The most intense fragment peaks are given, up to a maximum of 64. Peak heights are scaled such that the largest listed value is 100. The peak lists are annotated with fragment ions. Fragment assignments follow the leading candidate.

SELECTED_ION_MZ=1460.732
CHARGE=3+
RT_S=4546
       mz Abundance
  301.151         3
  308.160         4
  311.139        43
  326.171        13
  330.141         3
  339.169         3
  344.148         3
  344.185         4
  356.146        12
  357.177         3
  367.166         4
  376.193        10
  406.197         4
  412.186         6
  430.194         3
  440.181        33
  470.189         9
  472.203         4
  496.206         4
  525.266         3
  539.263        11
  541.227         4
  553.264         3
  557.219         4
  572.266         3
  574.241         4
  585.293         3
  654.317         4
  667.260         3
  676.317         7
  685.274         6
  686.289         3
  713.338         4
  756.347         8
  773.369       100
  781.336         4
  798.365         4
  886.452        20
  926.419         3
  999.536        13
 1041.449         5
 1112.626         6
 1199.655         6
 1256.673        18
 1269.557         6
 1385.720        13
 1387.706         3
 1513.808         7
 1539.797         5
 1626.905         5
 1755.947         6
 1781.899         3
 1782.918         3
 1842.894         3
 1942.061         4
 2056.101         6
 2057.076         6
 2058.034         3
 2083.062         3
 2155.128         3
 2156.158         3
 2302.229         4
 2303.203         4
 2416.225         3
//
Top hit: unassigned
Observed mass: 4379.174 Da

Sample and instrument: The peptides come from proteins digested with trypsin. For these spectra the fragmentation method was HCD.